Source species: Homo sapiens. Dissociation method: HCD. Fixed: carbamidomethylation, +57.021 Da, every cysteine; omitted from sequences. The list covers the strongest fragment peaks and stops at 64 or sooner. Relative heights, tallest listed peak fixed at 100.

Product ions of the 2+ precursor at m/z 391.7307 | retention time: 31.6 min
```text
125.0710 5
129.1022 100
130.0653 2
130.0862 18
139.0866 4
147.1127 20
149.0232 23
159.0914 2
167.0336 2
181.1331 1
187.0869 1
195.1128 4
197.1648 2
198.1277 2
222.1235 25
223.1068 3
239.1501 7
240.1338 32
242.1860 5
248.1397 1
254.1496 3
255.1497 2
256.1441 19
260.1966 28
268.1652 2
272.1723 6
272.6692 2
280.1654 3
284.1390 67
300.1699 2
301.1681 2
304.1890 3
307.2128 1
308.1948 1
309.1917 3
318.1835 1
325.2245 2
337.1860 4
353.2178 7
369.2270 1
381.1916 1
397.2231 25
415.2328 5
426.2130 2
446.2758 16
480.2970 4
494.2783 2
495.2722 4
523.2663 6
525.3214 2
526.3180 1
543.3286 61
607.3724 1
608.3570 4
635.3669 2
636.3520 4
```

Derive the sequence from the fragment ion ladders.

With m/z 391.7307 and charge 2+, the precursor has a neutral mass of 781.447 Da.

y series | from C-terminus | start H2O + H+ (19.018):
y1 147.1127: +128.0949 = K
y2 260.1966: +113.0839 = L/I
y3 446.2758: +186.0792 = W
y4 543.3286: +97.0528 = P
Step from the last y ion to MH+: 239.13 = unidentified residues

Beginning at a proton (1.007), read the b ions from the N-terminus:
b? 240.1338: +239.1265 = unidentified residues
b? 337.1860: +97.0522 = P
b? 523.2663: +186.0803 = W
b? 636.3520: +113.0857 = L/I
From the final b ion to the full peptide (MH+, water subtracted): 128.09 = K

Putting the steps together: [gap 239.1265]PWLK. This is not a full sequence. Any L could be I.

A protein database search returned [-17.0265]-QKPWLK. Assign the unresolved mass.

The gap of 239.1265 is [-17.0265]-QK, calculated 239.127.
The peptide's calculated mass is 781.449 Da.

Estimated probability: 0.95
Ions assigned: y_1-H2O = 129.1022, y_1-NH3 = 130.0862, y_1 = 147.1127, W immonium = 159.0914, b_2-H2O = 222.1235, b_2-NH3 = 223.1068, b_2 = 240.1338, y_2-H2O = 242.1860, int PW-CO = 256.1441, y_2 = 260.1966, int PW = 284.1390, int WL = 300.1699, a_3 = 309.1917, b_3 = 337.1860, int PWL = 397.2231, y_3 = 446.2758, a_4 = 495.2722, b_4 = 523.2663, y_4-H2O = 525.3214, y_4 = 543.3286, a_5 = 608.3570, b_5 = 636.3520